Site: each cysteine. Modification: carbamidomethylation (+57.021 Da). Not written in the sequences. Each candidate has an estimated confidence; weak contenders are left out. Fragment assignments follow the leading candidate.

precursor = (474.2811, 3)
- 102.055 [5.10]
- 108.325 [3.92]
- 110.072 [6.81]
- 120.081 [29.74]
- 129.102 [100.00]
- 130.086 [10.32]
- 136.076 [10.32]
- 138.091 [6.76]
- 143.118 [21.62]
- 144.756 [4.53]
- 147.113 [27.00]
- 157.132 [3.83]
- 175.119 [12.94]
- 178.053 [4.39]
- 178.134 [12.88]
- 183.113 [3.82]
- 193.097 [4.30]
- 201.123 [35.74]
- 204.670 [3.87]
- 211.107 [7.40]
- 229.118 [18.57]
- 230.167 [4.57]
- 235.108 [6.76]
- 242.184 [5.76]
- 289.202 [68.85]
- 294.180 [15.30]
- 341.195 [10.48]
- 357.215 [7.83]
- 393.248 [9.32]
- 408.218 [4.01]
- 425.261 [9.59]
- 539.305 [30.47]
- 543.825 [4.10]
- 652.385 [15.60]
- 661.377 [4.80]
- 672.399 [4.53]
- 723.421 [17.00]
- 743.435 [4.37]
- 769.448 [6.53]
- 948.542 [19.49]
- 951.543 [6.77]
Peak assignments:
* 175.119 = y1
* 425.261 = y3
* 539.305 = y4
* 652.385 = y5
* 723.421 = y6
* 951.543 = y8
* 242.184 = b2
* 357.215 = b3
* 769.448 = b7
* 341.195 = b6-NH3 2+
* 102.055 = imm(E)
* 110.072 = imm(H)
Match: IKDIEVAINLHR
P(correct): 99%
Modifications: none
Calculated monoisotopic mass: 1419.8198 Da
Error: +1.2 ppm
Matched intensity: 23%
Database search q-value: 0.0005
Observed mass: 1419.821 Da
Order not fixed by the main ion series: I1-K2, E5-V6, L10-H11

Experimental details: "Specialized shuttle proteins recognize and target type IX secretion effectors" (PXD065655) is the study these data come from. Species of origin: Flavobacterium johnsoniae. Sample conditions: strain: CJ1827 (streptomycin-resistant derivative of ATCC 17061); material: cell lysate; medium: Casitone Yeast Extract (CYE); extract: anti-GFP co-immunoprecipitation after DSSO cross-linking. Enzyme used for proteolysis: trypsin. Run on Q Exactive Plus. Fragment peaks have been charge-reduced to 1+ wherever their charge could be determined.